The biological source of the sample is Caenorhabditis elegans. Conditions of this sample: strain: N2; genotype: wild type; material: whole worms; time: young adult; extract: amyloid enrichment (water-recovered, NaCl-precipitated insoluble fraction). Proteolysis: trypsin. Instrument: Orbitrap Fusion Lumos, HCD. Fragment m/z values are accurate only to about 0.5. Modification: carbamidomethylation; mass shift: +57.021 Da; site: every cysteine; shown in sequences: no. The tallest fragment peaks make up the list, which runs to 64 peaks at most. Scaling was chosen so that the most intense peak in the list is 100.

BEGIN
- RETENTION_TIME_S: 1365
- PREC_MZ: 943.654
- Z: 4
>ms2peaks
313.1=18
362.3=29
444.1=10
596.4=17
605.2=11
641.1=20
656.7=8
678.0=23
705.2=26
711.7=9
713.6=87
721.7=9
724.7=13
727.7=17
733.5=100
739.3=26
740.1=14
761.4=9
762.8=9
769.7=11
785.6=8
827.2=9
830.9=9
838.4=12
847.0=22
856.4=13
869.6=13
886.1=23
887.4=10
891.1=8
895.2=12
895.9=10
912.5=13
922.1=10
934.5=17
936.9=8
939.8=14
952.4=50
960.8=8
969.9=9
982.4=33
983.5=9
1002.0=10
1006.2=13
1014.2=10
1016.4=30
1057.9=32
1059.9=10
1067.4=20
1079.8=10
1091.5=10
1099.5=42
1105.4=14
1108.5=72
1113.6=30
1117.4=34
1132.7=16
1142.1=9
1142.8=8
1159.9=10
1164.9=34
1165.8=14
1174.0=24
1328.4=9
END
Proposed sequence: M[Oxidation]VDSNHPDYSHECSIDQTTIPSQMGSNQYASQK (prob. 90%)
Modified residues: oxidation on M1; Elemental formula: C154H235N45O60S3; Matched intensity: 39%; Protein match: Protein unc-87 (unc-87, P37806); Residues: 412-444; Organism: Caenorhabditis elegans; Residues the ladder does not order: M1-D8, Y9-I15, P21-Q23, G25-Q28, Y29-A30, S31-K33
Interpreted peaks: y_3 (362.3), y_5 (596.4), y_13++ (713.6), y_7 or b_14++ (838.4), b_15++ (895.2), b_8 (912.5), b_16++ (952.4), y_9 (982.4), y_9 13C (983.5), b_17++ (1016.4), b_18-H2O++ (1057.9), b_19-H2O++ or y_29+++ (1108.5), y_10 (1113.6), b_19++ (1117.4), b_20++ (1174.0)